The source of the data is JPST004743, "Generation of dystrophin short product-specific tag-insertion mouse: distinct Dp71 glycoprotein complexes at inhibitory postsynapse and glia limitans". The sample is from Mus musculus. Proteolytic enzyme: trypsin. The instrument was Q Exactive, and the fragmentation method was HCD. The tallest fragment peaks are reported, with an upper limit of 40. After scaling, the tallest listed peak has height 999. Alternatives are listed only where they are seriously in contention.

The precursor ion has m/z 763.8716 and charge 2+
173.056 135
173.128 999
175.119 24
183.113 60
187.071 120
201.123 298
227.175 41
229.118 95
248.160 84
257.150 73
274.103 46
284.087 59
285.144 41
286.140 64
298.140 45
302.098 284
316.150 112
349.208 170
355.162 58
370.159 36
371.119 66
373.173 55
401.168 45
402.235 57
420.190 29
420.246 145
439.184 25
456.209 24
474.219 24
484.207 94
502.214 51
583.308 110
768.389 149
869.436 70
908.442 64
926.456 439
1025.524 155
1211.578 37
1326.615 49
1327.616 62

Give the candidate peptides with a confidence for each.
SLDGEVGTGQYATTK (99%)

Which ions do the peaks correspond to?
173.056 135 int(DG)
173.128 999 a2
175.119 24 n/a
183.113 60 b2-H2O
187.071 120 int(GE)
201.123 298 b2
227.175 41 n/a
229.118 95 int(LD)
248.160 84 y2
257.150 73 n/a
274.103 46 n/a
284.087 59 int(DGE-H2O)
285.144 41 n/a
286.140 64 int(LDG)
298.140 45 b3-H2O
302.098 284 int(DGE)
316.150 112 b3
349.208 170 y3
355.162 58 b4-H2O
370.159 36 n/a
371.119 66 n/a
373.173 55 b4
401.168 45 int(DGEV)
402.235 57 y4-H2O
420.190 29 int(GQYA)
420.246 145 y4
439.184 25 n/a
456.209 24 n/a
474.219 24 a5
484.207 94 b5-H2O
502.214 51 b5
583.308 110 y5
768.389 149 y7
869.436 70 y8
908.442 64 y9-H2O
926.456 439 y9
1025.524 155 y10
1211.578 37 y12
1326.615 49 y13
1327.616 62 y13 M+1

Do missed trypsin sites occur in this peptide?
It has none.

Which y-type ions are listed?
y2, y3, y4, y5, y7, y8, y9, y10, y12 and y13.